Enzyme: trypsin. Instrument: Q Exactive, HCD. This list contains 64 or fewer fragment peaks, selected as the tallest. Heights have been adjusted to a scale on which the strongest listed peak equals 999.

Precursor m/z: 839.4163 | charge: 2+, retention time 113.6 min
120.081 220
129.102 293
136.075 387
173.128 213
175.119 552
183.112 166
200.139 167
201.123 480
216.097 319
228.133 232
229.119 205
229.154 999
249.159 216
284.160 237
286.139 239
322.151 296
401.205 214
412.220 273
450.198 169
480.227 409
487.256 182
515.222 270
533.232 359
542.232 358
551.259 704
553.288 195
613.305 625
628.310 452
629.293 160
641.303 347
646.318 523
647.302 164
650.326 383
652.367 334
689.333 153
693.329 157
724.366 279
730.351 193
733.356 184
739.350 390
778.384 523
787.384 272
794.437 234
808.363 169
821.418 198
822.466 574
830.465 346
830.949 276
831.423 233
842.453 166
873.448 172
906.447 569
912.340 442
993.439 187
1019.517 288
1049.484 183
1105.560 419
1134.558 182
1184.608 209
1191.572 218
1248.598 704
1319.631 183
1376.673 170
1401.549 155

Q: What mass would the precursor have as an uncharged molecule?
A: It is 1676.818 Da, since (m/z − 1.00728) × 2 gives that value.

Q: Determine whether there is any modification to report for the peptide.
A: Yes, specifically oxidation on M15.

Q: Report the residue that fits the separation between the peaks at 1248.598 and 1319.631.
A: The peaks are 71.033 apart, matching alanine (A) with residue mass 71.037.

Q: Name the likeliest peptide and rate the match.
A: VTTGAGGDIQQVASM(+15.99)AR, probability 99%

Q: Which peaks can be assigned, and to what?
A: y1 175.119; y4 480.227; y5 551.259; y6 650.326; y7 778.384; y8 906.447; y9 1019.517; y10 1134.558; y11 1191.572; y12 1248.598; y13 1319.631; y14 1376.673; y15(2+) 739.350; b2 201.123; b6 487.256; y15-H2O(2+) 730.351; b2-H2O 183.112; b3-H2O 284.160; b5-H2O 412.220; a2 173.128; internal GDI 286.139

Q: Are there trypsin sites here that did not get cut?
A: No missed sites.

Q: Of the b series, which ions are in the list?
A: b2 and b6.

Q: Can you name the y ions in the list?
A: y1, y4, y5, y6, y7, y8, y9, y10, y11, y12, y13, y14 and y15.

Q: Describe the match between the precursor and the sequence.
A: From the calculated m/z, 839.4149, an error of +1.7 ppm follows.